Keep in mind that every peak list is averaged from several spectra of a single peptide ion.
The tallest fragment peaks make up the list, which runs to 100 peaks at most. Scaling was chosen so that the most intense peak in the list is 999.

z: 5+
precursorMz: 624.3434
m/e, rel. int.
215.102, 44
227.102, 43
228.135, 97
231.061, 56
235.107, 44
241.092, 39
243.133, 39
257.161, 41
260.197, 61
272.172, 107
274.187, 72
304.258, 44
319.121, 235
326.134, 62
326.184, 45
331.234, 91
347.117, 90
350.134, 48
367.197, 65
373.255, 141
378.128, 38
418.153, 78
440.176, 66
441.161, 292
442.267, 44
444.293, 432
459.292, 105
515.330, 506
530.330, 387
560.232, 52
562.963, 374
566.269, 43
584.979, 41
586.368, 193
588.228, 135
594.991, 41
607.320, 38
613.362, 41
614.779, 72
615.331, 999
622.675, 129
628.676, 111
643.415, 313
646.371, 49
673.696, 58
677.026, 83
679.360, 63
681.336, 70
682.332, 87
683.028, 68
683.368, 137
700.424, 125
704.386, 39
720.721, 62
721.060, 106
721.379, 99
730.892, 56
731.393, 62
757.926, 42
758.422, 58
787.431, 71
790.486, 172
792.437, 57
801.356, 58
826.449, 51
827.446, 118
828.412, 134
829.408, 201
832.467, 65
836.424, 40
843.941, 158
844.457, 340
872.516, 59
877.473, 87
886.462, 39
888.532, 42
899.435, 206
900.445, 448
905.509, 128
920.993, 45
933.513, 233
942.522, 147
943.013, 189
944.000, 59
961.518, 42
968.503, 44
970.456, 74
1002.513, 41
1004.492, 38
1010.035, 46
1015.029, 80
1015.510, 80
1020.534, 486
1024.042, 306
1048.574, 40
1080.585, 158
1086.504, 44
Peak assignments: 257.161 y2-NH3, 274.187 y2, 373.255 y3, 444.293 y4, 515.330 y5, 566.269 b5, 586.368 y6, 594.991 b16+++, 628.676 b17+++, 679.360 b6, 683.028 b18+++, 683.368 b18+++ isotope, 720.721 b19+++, 721.060 b19+++ isotope, 758.422 b20+++, 792.437 b7, 827.446 y9-H2O, 828.412 y9-NH3, 832.467 b15-H2O++, 933.513 b17-H2O++, 942.522 b17++, 943.013 b17++ isotope, 1015.029 b18-H2O++, 1024.042 b18++, 1080.585 b19++
Leading candidate: IPAHM[Oxidation]IIIASHRPDITTYLLGSN[Deamidated]AAAVVR (almost certain, 98%)
PTMs: oxidation on M5 and deamidation on N23
Bond coverage: 13 of 28
Organism: Escherichia coli

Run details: The analysed material came from Escherichia coli. MS/MS fragmentation: HCD.